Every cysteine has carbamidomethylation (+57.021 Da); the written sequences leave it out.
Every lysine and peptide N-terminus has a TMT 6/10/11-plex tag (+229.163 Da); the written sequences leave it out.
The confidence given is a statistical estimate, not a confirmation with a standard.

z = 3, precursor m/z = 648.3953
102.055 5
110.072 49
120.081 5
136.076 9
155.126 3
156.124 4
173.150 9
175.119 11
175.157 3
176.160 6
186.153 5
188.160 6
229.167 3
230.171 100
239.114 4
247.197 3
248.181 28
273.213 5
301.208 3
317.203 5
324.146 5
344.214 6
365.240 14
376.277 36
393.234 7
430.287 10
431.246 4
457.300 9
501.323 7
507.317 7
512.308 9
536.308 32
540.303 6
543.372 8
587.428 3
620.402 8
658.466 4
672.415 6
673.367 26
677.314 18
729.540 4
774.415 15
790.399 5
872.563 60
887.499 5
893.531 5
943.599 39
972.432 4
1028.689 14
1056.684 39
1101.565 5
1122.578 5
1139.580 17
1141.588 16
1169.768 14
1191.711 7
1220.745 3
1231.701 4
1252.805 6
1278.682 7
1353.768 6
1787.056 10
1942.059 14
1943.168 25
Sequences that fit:
1) KAVDALLTHCK, 99%
Modified residues: only the fixed ones; Molecular formula: C78[13C]12H154N19[15N]3O22S; Backbone bonds with an ion: 9 of 10; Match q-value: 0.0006; From protein: Ribosomal L1 domain-containing protein 1 (RSL1D1, O76021); Protein positions: 38-48; Species: Homo sapiens; Precursor neutral mass: 1942.164 Da
Peak labels: 230.17 = intact tag; 872.56 = b4; 110.07 = imm H; 1056.68 = b6; 943.60 = b5; 376.28 = y1; 536.31 = y2; 673.37 = y3; 1943.17 = precursor; 774.42 = y4; 1169.77 = b7; 1028.69 = a6; 1252.81 = b8-H2O; 887.50 = y5; 239.11 = TH internal; 658.47 = b2; 729.54 = a3; 587.43 = b1

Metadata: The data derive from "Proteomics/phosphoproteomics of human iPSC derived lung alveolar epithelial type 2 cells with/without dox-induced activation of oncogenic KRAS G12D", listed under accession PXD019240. Derived from Homo sapiens. Conditions of this sample: strain: iPSC line with NKX2-1 GFP and SFTPC tdTomato reporters; material: iPSC-derived alveolar epithelial type 2 cells; genotype: doxycycline-inducible KRAS G12D in AAVS1; extract: whole proteome; tmt mix: doxycycline vs vehicle. Proteolytic enzyme: trypsin. MS instrument: Q Exactive HF-X. Where isotope peaks gave a fragment's charge, it was converted to its singly charged m/z.